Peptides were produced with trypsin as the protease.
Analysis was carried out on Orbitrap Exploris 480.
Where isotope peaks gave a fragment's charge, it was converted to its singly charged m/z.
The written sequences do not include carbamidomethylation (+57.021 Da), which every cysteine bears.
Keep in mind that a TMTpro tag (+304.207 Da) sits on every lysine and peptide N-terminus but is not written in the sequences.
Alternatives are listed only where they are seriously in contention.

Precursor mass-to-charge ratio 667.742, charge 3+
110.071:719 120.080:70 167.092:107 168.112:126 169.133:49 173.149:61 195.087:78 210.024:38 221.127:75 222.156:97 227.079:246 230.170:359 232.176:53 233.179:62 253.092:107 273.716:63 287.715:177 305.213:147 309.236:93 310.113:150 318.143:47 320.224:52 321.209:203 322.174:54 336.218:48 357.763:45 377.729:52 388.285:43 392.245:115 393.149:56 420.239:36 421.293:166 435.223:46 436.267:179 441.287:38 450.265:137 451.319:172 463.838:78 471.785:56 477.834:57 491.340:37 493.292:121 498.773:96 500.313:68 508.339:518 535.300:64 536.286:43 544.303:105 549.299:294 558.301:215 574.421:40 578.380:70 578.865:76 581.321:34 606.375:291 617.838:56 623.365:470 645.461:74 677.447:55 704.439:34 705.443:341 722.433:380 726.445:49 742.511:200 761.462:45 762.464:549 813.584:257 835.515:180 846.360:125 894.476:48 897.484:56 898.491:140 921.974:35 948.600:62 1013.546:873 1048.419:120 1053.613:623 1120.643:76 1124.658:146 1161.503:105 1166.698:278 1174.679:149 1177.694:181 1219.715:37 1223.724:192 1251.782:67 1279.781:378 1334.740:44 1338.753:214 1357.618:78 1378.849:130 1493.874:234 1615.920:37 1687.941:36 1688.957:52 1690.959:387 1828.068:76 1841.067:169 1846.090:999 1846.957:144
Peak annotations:
451.32 y_1
508.34 y_2
623.37 y_3
722.43 y_4
835.52 y_5
948.60 y_6
1120.64 y_8
392.25 b_1
441.29 b_3^2+
1053.61 b_5
1166.70 b_6
1279.78 b_7
1378.85 b_8
1493.87 b_9
1251.78 a_7
305.21 whole tag
Top candidate: SGKGDIIVN[Deamidated]GK
How sure: 0.99
Theoretical neutral mass: 2000.2088 Da; Intensity explained: 25%; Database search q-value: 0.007; Order not shown by the fragments: G2-K3, G4-D5